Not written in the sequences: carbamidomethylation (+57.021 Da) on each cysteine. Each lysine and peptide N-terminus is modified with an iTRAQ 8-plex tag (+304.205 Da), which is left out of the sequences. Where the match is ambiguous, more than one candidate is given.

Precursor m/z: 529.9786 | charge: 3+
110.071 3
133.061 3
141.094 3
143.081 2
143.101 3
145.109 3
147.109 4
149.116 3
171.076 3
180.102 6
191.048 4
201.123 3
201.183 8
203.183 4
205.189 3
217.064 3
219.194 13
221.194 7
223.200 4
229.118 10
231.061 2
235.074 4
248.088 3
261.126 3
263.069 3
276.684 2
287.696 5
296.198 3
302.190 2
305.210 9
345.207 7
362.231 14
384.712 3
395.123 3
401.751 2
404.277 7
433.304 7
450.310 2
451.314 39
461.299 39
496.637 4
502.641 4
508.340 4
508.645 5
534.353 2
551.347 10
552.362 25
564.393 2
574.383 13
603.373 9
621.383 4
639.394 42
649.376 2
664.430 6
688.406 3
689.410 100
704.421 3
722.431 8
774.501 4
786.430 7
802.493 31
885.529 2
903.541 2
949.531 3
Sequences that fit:
- GVLDLM(ox)STK - 99%
PTMs: oxidation on M6
Chemical formula: C55[13C]14H122N16[15N]2O21S
Monoisotopic mass: 1586.9163 Da
Organism: Phaeodactylum tricornutum
Order not fixed by the main ion series: none
Peak assignments:
201.123 → internal LD-CO
217.064 → internal M(ox)S-H2O
229.118 → internal LD
235.074 → internal M(ox)S
261.126 → internal LM(ox)
276.684 → y2++
305.210 → tag ion
362.231 → b1
384.712 → y4-H2O++
433.304 → a2
451.314 → y1
461.299 → b2
508.645 → p-CH4SO+++
534.353 → y2-H2O
552.362 → y2
574.383 → b3
621.383 → y3-H2O
639.394 → y3
689.410 → b4
722.431 → y4-CH4SO
774.501 → a5
786.430 → y4
802.493 → b5
885.529 → b6-CH4SO
949.531 → b6

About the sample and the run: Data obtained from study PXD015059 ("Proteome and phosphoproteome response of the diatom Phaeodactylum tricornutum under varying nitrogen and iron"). The sample material stems from Phaeodactylum tricornutum. Experimental condition: material: cells. Proteins were proteolysed with trypsin. The mass spectrometer was LTQ Orbitrap Velos.